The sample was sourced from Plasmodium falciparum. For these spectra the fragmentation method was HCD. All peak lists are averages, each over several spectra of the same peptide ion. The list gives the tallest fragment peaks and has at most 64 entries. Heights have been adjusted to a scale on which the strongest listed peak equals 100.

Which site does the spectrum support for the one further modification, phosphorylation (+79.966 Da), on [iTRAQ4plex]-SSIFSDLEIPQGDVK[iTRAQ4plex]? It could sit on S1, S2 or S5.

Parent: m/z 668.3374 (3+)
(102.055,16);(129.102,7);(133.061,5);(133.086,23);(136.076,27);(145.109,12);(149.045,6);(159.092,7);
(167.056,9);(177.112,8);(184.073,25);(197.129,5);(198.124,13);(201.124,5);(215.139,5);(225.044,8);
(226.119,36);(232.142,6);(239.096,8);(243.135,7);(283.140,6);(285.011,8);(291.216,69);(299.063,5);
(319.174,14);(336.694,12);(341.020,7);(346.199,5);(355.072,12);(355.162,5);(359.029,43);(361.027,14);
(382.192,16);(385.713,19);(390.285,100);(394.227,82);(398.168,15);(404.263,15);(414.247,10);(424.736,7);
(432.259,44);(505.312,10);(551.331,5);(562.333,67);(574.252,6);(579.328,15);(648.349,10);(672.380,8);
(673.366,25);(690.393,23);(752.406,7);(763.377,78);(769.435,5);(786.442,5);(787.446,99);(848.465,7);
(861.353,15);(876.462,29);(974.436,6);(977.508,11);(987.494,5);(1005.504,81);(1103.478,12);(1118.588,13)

The site that agrees with b2 at 319.174, b3 at 432.259 and b4 at 579.328 is S5 and not S2. b2 at 319.174, b3 at 432.259 and b4 at 579.328 can be matched with the modification on S5, but not with it on S1. Localized to S5: [iTRAQ4plex]-SSIFS[Phospho]DLEIPQGDVK[iTRAQ4plex].

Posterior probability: 0.99
Labelled peaks:
102.055	immonium E
145.109	tag ion
198.124	PQ-CO internal
201.124	SI internal
215.139	LE-CO internal
226.119	PQ internal
232.142	b1
243.135	LE internal
283.140	PQG internal
291.216	y1
319.174	b2
336.694	y5-H2O++
385.713	y6-NH3++
390.285	y2
394.227	y6++
398.168	PQGD internal
404.263	a3
414.247	b3-H2O
432.259	b3
505.312	y3
551.331	a4
562.333	y4
579.328	b4
648.349	b5-H3PO4
672.380	y5-H2O
673.366	y5-NH3
690.393	y5
763.377	b6-H3PO4
769.435	y6-H2O
787.446	y6
861.353	b6
876.462	b7-H3PO4
974.436	b7
1005.504	b8-H3PO4
1103.478	b8
1118.588	b9-H3PO4